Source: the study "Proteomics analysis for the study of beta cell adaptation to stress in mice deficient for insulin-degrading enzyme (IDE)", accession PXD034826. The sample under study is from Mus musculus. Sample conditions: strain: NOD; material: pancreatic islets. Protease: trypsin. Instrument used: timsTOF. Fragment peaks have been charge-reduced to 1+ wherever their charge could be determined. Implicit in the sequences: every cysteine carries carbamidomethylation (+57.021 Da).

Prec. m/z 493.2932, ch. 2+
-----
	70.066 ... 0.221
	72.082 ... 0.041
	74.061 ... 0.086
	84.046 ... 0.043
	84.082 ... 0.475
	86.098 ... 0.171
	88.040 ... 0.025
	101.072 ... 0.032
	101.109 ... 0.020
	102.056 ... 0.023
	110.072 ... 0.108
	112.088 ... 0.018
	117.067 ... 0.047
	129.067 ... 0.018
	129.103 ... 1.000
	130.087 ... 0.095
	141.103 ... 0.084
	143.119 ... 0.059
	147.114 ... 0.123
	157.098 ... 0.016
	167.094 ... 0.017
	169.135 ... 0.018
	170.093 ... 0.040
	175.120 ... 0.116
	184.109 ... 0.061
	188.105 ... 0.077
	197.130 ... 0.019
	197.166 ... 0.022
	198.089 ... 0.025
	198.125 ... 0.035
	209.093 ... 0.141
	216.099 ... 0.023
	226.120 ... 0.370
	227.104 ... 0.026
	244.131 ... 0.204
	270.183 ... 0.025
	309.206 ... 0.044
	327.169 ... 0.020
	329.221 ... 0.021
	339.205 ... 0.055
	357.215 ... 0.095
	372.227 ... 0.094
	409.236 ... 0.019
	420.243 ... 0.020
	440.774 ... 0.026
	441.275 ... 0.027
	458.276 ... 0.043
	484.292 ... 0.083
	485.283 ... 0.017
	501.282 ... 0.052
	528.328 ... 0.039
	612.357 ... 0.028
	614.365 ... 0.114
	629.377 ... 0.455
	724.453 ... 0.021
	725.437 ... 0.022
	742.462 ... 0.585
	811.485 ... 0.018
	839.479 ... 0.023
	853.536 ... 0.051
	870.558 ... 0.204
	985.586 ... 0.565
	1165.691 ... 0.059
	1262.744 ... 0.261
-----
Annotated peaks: 147.114: y1+ +K | 372.227: y4+ +PGA | 528.328: y5+ +R | 629.377: y6+ +T | 742.462: y7+ +I | 870.558: y8+ +K | 244.131: b2+ +DK | 357.215: b3+ +I | 614.365: b5+ +TR | 839.479: b8+ +PGA | 420.243: b8++ | 129.103: y1-H2O+ | 130.087: y1-NH3+ | 612.357: y6-NH3+ | 724.453: y7-H2O+ | 725.437: y7-NH3+ | 853.536: y8-NH3+ | 226.120: b2-H2O+ | 227.104: b2-NH3+ | 339.205: b3-H2O+ | 88.040: a1+ | 329.221: a3+ | 811.485: a8+ | 484.292: prec-H2O++ | 985.586: prec+ | 101.072: int(GA-CO) | 129.067: int(GA) | 70.066: Imm-P | 74.061: Imm-T | 84.082: Imm-K-NH3 | 86.098: Imm-L/I | 101.109: Imm-K | 112.088: Imm-R-NH3
Sequences that fit:
  DKITRPGAK (99%)
Mods: none; Elemental formula: C42H76N14O13; Monoisotopic mass: 984.5716 Da; Share of listed intensity explained: 77%; Species: Mus musculus; Observed mass: 984.572 Da; Stretches of unproven order: P6-A8